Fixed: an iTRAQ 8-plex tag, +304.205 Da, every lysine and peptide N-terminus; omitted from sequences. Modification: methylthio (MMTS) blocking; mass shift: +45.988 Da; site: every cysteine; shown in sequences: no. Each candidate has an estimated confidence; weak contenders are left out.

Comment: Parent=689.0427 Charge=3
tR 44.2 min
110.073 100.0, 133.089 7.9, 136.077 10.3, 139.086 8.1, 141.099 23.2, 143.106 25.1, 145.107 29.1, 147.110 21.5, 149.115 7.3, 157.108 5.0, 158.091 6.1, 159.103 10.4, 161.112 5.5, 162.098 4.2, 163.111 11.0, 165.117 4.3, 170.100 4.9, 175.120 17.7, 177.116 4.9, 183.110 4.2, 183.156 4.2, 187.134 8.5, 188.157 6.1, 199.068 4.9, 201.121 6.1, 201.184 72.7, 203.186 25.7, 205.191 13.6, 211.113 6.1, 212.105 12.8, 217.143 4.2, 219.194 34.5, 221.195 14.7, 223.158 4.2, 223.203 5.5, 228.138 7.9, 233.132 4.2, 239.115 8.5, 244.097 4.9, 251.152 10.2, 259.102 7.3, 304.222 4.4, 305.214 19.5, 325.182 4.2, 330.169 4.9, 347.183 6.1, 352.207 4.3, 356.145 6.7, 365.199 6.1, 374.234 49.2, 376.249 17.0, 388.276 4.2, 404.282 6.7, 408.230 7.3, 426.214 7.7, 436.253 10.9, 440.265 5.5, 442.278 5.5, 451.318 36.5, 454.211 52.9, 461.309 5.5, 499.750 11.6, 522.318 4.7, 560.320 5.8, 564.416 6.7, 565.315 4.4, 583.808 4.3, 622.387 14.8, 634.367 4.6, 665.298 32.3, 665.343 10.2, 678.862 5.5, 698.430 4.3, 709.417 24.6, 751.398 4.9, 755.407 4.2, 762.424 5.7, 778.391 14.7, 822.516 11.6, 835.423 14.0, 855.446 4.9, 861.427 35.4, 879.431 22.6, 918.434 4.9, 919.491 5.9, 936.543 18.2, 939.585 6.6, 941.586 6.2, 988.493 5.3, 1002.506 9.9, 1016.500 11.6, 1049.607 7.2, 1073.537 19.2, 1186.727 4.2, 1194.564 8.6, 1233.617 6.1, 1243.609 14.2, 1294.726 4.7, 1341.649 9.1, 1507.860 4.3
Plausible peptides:
1) CPNLTHLNLSGNK - 99%
Mods: only the fixed ones; Molecular formula: C74[13C]14H149N25[15N]2O25S2; Share of listed intensity explained: 35%; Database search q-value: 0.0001; Protein's organism: Homo sapiens; Neutral mass: 2064.106 Da
Assignments: 110.073 (H immonium) | 259.102 (internal-SGN) | 305.214 (cleaved tag) | 426.214 (a1) | 451.318 (y1) | 454.211 (b1) | 499.750 (b6-H2O^2) | 622.387 (y3) | 665.298 (b3) | 678.862 (b9^2) | 709.417 (y4) | 778.391 (b4) | 861.427 (b5-H2O) | 879.431 (b5) | 936.543 (y6) | 1016.500 (b6) | 1049.607 (y7) | 1243.609 (b8)

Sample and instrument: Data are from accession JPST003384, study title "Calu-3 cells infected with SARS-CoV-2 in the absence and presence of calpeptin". The sample was taken from Homo sapiens. Conditions of this sample: strain: Calu-3; material: cells. Proteolytic enzyme: trypsin. MS instrument: TripleTOF 5600.